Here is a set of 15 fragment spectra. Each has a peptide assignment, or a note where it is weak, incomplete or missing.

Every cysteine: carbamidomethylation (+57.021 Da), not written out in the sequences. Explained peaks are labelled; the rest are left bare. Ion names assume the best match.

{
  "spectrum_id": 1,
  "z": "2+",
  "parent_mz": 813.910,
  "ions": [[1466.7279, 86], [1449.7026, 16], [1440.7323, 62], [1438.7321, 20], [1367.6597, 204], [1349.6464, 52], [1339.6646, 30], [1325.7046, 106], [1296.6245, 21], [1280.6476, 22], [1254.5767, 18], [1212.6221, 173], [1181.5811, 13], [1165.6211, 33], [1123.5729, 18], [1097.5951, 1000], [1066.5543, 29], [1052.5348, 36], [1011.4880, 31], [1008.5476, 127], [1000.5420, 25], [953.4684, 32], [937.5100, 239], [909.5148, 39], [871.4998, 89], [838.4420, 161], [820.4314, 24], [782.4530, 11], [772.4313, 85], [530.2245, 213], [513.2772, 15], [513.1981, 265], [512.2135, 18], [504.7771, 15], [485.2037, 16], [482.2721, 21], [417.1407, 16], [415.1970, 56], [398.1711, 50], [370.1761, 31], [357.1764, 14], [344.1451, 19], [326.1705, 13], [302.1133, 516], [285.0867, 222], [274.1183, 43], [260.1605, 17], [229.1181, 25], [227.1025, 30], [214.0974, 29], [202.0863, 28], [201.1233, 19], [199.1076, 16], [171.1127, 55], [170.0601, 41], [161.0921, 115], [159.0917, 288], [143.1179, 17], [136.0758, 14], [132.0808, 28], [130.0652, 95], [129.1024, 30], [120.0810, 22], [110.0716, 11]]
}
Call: none found

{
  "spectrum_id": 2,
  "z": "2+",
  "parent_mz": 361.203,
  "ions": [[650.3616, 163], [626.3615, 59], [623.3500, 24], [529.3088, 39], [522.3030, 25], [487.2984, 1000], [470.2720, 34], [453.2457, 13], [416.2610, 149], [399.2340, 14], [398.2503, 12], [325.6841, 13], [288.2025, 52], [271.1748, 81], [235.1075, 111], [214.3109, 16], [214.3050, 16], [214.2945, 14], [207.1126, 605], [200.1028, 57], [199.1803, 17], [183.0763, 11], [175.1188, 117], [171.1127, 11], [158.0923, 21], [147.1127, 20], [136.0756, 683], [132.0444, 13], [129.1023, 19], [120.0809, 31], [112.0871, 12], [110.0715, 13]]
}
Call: no peptide assigned

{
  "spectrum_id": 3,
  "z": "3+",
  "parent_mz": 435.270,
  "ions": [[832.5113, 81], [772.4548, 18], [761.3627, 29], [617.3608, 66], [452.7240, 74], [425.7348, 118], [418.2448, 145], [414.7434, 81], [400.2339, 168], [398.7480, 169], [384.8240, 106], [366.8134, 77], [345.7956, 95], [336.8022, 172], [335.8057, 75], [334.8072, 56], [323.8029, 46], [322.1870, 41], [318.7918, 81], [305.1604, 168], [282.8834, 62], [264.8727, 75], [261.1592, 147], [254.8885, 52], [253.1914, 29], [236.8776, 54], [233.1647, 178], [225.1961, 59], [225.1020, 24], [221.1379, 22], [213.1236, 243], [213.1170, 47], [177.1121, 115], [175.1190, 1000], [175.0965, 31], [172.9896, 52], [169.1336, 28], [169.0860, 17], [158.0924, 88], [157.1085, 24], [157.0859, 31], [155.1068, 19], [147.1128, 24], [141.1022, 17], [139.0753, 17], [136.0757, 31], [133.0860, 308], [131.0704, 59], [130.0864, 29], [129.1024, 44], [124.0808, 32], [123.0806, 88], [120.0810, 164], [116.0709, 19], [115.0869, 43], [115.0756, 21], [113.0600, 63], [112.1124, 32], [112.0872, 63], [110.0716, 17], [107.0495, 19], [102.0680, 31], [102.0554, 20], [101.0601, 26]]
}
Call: not identified

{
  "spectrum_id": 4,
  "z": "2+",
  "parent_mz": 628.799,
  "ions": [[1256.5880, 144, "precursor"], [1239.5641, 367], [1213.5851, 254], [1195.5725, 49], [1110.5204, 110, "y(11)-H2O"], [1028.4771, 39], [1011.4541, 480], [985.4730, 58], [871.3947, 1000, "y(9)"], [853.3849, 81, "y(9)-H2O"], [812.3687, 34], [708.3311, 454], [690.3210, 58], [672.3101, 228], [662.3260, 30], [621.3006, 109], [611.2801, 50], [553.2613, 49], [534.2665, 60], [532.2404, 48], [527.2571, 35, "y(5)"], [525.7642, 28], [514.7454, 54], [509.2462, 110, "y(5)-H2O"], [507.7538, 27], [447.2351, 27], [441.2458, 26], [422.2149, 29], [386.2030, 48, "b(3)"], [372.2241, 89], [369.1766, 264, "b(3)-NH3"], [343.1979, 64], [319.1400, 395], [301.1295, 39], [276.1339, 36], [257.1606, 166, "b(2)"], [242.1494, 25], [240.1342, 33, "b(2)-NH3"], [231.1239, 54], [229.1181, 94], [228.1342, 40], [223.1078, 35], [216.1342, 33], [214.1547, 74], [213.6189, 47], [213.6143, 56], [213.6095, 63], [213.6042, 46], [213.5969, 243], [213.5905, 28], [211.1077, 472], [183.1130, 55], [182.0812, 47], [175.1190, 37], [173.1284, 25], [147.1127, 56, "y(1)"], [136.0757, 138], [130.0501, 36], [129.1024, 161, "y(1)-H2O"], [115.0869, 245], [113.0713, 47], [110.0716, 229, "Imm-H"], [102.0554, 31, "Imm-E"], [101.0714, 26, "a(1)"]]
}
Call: QKEAEGSHGEGK (25%)

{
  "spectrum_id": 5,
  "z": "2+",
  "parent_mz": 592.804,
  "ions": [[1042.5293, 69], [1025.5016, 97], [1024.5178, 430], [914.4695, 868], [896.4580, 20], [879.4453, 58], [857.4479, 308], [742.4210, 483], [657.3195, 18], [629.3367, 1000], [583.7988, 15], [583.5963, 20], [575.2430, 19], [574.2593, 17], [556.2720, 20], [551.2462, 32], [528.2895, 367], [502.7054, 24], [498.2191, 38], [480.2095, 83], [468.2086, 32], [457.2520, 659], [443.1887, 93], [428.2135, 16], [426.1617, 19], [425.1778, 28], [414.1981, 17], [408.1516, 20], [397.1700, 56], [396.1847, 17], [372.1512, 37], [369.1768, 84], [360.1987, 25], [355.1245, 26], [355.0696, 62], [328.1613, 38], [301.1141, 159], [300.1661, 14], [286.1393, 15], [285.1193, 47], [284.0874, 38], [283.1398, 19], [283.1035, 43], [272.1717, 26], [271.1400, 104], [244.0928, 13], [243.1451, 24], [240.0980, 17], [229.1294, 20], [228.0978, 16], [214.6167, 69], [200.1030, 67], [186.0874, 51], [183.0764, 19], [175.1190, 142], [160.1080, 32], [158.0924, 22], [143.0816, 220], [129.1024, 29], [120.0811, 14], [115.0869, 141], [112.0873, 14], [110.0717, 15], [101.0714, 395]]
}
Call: none found

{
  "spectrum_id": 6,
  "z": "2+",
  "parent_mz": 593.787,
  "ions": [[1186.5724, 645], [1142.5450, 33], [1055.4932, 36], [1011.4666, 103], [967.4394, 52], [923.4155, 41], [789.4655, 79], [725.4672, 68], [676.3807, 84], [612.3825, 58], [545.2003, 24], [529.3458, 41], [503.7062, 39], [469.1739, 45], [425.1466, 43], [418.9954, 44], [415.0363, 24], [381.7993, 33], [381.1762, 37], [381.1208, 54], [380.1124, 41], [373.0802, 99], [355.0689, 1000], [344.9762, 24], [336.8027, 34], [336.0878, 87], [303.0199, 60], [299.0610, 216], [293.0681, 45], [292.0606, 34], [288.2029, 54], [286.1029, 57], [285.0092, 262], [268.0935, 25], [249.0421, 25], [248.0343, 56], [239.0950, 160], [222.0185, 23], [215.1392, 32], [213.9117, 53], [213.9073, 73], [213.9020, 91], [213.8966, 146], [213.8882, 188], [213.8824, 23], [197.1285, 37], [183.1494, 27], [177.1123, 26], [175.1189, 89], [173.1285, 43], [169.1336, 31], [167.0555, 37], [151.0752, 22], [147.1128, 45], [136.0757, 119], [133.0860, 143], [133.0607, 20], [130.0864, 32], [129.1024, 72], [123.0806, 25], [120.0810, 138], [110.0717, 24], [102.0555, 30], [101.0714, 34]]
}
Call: not identified

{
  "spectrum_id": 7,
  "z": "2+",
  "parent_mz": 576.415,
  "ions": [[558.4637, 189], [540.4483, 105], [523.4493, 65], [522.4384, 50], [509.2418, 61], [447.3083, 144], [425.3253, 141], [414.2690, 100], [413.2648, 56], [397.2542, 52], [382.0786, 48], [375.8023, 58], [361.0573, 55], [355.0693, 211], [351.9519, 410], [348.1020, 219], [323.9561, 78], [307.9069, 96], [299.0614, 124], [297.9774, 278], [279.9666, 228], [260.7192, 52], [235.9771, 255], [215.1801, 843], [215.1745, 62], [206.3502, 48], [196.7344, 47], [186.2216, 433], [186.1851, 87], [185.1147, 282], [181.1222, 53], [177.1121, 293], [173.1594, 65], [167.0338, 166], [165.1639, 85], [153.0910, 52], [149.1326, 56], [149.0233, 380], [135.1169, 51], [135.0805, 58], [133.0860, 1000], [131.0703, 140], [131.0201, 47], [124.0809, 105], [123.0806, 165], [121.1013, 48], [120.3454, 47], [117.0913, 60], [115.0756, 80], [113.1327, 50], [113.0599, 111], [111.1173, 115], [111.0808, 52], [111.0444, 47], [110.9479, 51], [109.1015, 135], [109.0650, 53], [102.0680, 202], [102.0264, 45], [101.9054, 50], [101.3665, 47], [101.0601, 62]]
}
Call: not identified

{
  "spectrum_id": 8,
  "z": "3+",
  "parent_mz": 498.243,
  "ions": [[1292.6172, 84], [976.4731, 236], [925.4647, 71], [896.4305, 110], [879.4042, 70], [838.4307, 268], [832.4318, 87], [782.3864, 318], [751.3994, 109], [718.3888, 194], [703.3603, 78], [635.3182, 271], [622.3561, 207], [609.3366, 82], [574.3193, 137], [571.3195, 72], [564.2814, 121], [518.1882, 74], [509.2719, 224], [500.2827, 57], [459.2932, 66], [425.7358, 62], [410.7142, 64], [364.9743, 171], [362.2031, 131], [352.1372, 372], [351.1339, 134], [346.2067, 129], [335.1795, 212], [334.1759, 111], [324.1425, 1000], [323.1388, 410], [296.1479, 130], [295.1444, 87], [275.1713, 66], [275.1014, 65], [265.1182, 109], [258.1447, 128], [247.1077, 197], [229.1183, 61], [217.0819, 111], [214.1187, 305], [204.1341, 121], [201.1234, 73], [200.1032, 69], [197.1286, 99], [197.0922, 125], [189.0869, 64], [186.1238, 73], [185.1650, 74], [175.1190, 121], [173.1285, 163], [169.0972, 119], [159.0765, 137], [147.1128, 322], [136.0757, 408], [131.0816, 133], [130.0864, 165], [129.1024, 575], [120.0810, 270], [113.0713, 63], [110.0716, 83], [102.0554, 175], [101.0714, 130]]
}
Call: not identified

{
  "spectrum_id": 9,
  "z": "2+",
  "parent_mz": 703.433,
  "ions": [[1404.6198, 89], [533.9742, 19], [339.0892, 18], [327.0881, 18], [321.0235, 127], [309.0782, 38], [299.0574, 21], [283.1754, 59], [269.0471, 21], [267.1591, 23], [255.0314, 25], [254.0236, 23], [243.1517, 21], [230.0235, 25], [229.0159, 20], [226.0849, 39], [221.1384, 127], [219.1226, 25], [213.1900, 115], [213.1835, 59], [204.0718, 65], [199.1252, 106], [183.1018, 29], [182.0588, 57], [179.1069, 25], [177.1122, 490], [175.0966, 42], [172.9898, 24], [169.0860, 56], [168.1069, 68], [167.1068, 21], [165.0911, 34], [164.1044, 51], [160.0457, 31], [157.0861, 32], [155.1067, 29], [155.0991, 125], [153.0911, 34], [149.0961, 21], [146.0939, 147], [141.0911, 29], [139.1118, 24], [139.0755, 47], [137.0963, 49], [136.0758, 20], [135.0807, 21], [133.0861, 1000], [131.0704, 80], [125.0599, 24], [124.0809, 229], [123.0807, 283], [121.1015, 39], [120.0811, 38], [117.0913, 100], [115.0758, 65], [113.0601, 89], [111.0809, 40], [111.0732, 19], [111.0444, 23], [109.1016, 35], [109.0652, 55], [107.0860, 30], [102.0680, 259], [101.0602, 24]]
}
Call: no peptide assigned

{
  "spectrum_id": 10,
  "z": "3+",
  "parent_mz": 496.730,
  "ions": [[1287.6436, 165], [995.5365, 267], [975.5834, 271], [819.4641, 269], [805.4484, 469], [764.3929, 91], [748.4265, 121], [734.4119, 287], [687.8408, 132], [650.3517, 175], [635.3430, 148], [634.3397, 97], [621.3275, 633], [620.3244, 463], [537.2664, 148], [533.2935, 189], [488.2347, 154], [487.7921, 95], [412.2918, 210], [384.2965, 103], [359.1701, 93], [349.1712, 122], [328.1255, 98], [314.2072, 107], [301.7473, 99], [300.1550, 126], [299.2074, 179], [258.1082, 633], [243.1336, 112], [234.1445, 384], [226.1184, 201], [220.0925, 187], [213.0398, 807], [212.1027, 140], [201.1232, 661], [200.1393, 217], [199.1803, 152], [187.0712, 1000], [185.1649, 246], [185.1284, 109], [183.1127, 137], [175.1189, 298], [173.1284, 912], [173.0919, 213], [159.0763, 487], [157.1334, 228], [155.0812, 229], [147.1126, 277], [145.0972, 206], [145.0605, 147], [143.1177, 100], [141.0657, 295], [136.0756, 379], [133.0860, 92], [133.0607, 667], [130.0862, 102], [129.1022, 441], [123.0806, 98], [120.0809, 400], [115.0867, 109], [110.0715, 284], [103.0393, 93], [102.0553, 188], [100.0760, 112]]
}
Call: no peptide assigned

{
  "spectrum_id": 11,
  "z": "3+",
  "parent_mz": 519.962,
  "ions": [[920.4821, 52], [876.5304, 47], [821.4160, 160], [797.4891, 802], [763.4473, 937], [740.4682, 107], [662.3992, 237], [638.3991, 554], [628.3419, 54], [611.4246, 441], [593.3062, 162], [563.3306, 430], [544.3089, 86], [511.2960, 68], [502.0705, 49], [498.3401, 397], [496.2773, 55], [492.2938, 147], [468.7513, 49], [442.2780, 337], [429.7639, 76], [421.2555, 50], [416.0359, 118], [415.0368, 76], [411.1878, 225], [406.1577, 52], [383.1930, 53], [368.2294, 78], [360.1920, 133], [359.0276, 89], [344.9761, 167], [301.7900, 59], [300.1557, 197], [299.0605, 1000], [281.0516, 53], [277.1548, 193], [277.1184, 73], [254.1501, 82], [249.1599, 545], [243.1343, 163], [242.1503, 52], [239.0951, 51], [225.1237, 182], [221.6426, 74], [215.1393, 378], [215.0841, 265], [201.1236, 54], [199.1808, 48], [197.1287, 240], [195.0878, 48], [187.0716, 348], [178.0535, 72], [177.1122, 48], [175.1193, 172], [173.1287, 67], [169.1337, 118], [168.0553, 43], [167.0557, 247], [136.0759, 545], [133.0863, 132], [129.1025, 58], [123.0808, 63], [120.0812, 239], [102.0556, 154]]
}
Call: unknown

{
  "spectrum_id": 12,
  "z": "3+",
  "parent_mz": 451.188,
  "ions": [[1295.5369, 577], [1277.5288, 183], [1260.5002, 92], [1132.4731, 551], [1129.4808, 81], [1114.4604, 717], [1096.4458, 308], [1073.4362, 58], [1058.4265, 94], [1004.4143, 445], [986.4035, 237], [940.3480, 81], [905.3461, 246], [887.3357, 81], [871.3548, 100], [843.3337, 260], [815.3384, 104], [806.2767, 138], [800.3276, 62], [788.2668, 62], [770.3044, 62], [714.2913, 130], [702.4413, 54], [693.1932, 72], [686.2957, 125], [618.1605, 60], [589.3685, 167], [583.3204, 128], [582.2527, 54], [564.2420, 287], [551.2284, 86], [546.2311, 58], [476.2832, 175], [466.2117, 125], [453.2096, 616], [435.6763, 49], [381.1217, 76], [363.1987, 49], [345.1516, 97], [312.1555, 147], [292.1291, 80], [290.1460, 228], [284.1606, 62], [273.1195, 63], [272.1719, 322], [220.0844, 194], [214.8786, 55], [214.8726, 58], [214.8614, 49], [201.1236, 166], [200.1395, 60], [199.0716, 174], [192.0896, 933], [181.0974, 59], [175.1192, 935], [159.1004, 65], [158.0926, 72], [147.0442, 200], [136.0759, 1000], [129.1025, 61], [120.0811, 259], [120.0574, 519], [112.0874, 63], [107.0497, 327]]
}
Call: no reliable match

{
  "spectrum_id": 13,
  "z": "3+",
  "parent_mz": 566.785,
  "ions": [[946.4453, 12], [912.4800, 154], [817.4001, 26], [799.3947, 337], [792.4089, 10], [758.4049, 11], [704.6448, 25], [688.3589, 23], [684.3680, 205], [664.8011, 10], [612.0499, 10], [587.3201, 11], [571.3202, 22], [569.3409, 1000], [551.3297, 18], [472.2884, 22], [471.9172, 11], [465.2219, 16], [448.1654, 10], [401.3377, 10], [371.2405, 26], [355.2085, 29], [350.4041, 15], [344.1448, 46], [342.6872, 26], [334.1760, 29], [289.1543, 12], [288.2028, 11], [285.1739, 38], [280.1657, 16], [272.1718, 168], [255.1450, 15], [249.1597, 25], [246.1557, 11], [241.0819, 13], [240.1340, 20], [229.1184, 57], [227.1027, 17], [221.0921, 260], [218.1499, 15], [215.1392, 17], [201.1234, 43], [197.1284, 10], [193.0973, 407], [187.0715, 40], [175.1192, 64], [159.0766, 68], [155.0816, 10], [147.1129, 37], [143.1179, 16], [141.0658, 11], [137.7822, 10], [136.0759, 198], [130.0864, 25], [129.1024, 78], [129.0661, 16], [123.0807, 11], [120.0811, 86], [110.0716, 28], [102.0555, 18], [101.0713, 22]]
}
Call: not identified

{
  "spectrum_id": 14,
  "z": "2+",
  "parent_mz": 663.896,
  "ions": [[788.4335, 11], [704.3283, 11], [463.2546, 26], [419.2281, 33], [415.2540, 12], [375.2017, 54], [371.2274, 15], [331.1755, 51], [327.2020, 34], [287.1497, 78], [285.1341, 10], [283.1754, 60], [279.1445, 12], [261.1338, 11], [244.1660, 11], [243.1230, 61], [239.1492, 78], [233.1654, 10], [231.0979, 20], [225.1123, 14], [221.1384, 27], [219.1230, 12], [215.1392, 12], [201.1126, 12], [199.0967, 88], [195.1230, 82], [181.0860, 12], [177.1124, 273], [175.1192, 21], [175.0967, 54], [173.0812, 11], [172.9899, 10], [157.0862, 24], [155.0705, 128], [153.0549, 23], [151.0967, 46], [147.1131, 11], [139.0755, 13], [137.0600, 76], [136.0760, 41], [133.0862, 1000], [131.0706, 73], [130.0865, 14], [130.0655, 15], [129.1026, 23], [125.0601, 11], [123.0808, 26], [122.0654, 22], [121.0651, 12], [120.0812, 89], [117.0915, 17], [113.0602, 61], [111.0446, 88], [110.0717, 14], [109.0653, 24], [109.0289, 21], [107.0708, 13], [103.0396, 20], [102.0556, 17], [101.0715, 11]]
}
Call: no peptide assigned

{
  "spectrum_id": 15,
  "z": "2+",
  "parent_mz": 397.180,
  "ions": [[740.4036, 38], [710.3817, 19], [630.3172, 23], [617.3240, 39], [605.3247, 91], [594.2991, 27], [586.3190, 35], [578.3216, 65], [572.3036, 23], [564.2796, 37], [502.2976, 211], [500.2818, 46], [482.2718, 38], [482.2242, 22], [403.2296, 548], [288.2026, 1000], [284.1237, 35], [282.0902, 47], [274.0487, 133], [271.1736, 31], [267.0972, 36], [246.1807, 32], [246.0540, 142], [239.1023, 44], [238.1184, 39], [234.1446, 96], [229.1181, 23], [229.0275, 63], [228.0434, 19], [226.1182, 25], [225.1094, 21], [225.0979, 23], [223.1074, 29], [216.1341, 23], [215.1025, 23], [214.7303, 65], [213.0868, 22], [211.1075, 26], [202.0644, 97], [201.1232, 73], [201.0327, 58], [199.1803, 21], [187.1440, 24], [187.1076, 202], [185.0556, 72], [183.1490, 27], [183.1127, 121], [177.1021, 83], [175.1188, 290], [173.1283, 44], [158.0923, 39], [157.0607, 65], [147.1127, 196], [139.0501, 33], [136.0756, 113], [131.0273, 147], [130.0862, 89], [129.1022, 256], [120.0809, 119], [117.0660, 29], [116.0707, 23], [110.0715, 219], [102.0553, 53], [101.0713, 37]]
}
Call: unassigned

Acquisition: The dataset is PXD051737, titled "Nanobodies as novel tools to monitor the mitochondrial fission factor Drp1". The sample was sourced from Homo sapiens. Proteins were proteolysed with trypsin. Instrument used: Q Exactive HF. These are deconvoluted peaks, so an ion of higher charge, the precursor included, can appear at its 1+ m/z.